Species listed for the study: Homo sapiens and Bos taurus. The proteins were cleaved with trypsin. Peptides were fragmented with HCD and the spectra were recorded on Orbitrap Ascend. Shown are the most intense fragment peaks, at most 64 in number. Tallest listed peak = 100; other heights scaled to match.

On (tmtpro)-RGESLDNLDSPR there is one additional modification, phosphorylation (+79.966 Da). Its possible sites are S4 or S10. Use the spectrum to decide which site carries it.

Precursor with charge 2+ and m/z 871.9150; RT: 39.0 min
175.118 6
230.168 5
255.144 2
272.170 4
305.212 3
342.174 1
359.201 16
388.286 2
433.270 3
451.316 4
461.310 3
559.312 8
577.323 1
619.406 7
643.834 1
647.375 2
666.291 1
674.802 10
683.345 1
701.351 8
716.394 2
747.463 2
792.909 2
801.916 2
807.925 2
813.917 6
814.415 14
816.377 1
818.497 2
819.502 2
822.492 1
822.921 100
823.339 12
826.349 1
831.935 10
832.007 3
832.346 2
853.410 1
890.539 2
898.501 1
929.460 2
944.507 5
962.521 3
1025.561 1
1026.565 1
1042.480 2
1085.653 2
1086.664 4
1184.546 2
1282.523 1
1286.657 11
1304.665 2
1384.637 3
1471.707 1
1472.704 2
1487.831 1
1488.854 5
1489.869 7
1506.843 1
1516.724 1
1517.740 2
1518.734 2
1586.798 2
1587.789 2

Localized to S4: (tmtpro)-RGES(ph)LDNLDSPR. y3 at 359.201, y6 at 701.351 and b9 at 1384.637 can be matched with the modification on S4, but not with it on S10.

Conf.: very high
Explained peaks:
175.118	y1
255.144	y2-NH3
272.170	y2
305.212	whole tag
342.174	y3-NH3
359.201	y3
461.310	b1
643.834	b9-H3PO4++
647.375	b3
683.345	y6-H2O
701.351	y6
716.394	b4-H3PO4
816.377	y7
822.921	parent-H3PO4++
929.460	y8
944.507	b6-H3PO4
1042.480	b6
1184.546	y11-H3PO4
1282.523	y11
1286.657	b9-H3PO4
1384.637	b9